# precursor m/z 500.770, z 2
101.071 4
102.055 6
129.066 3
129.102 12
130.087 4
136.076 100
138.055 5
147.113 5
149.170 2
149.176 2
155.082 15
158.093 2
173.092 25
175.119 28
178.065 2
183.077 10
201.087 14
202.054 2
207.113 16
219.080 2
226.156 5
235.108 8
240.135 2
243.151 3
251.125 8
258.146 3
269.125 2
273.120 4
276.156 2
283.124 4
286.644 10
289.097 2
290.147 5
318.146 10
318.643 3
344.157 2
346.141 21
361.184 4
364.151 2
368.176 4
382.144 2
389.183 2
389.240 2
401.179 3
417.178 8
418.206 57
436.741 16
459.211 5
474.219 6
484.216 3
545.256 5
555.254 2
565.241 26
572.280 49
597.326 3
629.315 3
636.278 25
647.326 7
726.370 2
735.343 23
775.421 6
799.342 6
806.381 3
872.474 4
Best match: GAPKEEIEK, high, 90%
PTMs: none
Share of listed intensity explained: 12%
Backbone bonds with an ion: 6 of 8
Organism: Fusobacterium nucleatum
Precursor neutral mass: 999.525 Da
Peptide ends: one end was not made by the enzyme
Ion assignments: a2 101.071 | immonium E 102.055 | b2 129.066 | y1-H2O 129.102 | y1-NH3 130.087 | y1 147.113 | y2-H2O 258.146 | y2 276.156 | y3 389.240 | y7++ 436.741 | y5-H2O 629.315 | y5 647.326 | y6 775.421 | y7 872.474

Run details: Sample organism: Fusobacterium nucleatum subsp. nucleatum ATCC 23726. Recorded for this sample: strain: ATCC 23726; material: cells; genome: NZ_CP028109.1. The proteins were cleaved with trypsin. The mass spectrometer used was Orbitrap Fusion, with HCD as the fragmentation method.